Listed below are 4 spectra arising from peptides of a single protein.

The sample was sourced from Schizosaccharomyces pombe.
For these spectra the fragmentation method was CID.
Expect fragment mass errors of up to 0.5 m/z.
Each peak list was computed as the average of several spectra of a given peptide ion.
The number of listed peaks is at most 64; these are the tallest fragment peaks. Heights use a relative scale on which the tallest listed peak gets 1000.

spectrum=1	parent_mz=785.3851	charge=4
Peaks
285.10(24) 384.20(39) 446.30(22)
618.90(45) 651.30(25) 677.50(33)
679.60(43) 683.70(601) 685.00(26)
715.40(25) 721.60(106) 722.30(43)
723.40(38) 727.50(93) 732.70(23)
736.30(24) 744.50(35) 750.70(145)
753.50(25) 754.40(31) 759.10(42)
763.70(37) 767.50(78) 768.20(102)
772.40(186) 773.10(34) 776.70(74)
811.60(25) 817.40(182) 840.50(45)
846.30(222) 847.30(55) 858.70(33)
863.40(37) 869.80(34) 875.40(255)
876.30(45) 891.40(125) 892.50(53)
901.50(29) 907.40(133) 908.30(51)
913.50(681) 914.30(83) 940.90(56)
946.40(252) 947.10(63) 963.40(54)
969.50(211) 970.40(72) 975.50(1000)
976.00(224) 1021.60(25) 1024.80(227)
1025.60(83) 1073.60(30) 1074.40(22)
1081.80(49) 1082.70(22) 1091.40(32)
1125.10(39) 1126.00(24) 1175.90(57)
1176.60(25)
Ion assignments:
mz,ion
891.40,y9
976.00,y19++
683.70,y20+++
721.60,y21+++
750.70,y22+++
817.40,y24+++
846.30,y25+++
875.40,y26+++
913.50,y27+++
946.40,y28+++
975.50,y29+++
1091.40,b11
285.10,b3-H2O
384.20,b4-H2O
772.40,b8-NH3
907.40,b27+++ or y27-H2O+++
1024.80,y20++ or b20++
892.50,y9 isotope
Rank 1: SQSVNSSVTSNPPHTEEPVAAKPEASSTATK, 99%

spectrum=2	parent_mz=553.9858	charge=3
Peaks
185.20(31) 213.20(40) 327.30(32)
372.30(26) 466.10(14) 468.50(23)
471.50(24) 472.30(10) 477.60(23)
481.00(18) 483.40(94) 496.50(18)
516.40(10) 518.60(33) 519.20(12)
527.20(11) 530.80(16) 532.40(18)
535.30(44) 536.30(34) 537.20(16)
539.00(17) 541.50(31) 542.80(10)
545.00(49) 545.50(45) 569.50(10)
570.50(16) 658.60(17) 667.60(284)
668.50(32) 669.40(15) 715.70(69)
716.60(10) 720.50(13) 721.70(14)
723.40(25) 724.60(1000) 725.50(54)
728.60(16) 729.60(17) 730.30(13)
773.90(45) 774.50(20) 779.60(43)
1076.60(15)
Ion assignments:
mz,ion
372.30,y3
471.50,y4
667.60,y12++
724.60,y13++
483.40,y13+++
773.90,y14++
213.20,b2
327.30,b3
715.70,y13-H2O++
185.20,a2
Rank 1: IVNPVTHTEVVVPQK, 99%

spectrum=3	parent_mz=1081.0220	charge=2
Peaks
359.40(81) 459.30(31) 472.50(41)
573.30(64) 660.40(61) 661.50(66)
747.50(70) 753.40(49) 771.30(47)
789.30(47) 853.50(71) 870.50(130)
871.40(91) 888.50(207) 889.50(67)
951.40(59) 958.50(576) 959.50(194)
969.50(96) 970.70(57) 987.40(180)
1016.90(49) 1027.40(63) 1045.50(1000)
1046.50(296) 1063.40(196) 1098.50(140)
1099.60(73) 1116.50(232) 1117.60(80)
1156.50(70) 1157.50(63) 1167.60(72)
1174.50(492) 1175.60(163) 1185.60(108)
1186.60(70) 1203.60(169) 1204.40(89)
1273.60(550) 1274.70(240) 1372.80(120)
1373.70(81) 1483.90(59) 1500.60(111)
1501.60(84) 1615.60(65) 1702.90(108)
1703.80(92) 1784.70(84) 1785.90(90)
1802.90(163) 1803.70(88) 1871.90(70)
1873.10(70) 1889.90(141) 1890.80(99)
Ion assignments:
mz,ion
359.40,y3
472.50,y4
573.30,y5
660.40,y6
747.50,y7
958.50,y9
1045.50,y10
1174.50,y11
1273.60,y12
1372.80,y13
1500.60,y14
1615.60,y15
1702.90,y16
459.30,b5
661.50,b7
789.30,b8
888.50,b9
987.40,b10
1116.50,b11
1203.60,b12
1802.90,b18
1889.90,b19
1027.40,y10-H2O
1156.50,y11-H2O
771.30,b8-H2O
870.50,b9-H2O
969.50,b10-H2O
1098.50,b11-H2O
1185.60,b12-H2O
1871.90,b19-H2O
1784.70,b18-H2O or y17-NH3
889.50,b9 isotope
959.50,y9 isotope
1046.50,y10 isotope
1117.60,b11 isotope
1175.60,y11 isotope
1204.40,b12 isotope
1274.70,y12 isotope
1373.70,y13 isotope
1703.80,y16 isotope
1873.10,b19-H2O isotope
1890.80,b19 isotope
Rank 1: SGSQVSDQVVESPNSSTLSPR, 99%

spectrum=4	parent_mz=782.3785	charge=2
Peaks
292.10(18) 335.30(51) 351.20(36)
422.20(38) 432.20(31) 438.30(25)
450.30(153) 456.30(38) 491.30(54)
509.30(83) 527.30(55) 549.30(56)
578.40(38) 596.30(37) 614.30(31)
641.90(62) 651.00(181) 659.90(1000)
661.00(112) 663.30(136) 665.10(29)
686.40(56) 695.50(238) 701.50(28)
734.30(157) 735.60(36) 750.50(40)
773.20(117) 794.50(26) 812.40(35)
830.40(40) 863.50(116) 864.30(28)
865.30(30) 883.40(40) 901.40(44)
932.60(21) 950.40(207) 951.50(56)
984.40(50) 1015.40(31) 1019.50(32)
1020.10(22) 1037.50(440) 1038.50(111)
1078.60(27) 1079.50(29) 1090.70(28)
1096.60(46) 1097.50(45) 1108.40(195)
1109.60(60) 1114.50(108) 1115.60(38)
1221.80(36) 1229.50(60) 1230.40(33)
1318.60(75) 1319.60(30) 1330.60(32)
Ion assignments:
mz,ion
335.30,y3
450.30,y4
549.30,y5
663.30,y6
734.30,y7
863.50,y8
950.40,y9
1037.50,y10
1108.40,y11
1318.60,y13
659.90,y13++
695.50,y14++
456.30,b5
527.30,b6
614.30,b7
830.40,b9
901.40,b10
1015.40,b11
1114.50,b12
1229.50,b13
1330.60,b14
1019.50,y10-H2O
651.00,y13-H2O++
438.30,b5-H2O
509.30,b6-H2O
596.30,b7-H2O
812.40,b9-H2O
883.40,b10-H2O
1096.60,b12-H2O
773.20,precursor-H2O++
951.50,y9 isotope
1038.50,y10 isotope
1109.60,y11 isotope
1115.60,b12 isotope
1230.40,b13 isotope
1319.60,y13 isotope
Rank 1: SSAPLASSEANVDTSK, 99%

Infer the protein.
Eukaryotic translation initiation factor 4 gamma (tif471, Q10475).

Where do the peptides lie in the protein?
SQSVNSSVTSNPPHTEEPVAAKPEASSTATK (199-229), SGSQVSDQVVESPNSSTLSPR (441-461), IVNPVTHTEVVVPQK (479-493), SSAPLASSEANVDTSK (717-732).

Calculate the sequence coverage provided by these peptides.
83 of 1403 residues, which is 6%.